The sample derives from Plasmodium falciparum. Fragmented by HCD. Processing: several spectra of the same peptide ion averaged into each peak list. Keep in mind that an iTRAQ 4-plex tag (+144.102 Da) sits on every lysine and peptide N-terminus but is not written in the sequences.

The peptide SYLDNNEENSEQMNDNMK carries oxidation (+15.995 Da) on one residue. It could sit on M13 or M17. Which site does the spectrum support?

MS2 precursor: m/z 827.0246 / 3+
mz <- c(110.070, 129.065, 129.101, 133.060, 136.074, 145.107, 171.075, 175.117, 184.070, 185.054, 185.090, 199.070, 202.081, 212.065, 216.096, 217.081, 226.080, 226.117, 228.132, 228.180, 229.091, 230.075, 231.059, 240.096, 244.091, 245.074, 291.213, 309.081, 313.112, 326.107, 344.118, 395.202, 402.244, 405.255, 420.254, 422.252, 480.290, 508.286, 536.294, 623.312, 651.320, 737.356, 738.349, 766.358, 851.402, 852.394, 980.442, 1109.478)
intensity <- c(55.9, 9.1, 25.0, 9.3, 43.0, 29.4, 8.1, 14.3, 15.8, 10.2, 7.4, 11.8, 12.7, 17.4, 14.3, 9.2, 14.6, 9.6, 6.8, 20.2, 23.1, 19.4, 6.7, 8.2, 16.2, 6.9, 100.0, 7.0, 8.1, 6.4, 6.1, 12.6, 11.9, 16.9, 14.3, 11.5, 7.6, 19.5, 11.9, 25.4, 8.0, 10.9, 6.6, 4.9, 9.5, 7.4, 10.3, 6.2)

Localization to M13 is in line with y2 at 422.252, y3 at 536.294 and y4 at 651.320; localization to M17 is not. The peptide is SYLDNNEENSEQM[Oxidation]NDNMK, with the modification on M13.

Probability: 99%
What each peak is:
- y1, 291.213
- y2, 422.252
- y3, 536.294
- y4, 651.320
- b2, 395.202
- b3, 508.286
- b4, 623.312
- b5, 737.356
- b6, 851.402
- b7, 980.442
- b8, 1109.478
- a3, 480.290
- int DNN, 344.118
- immonium Y, 136.074
- whole tag, 145.107
- b5 isotope, 738.349
- b6 isotope, 852.394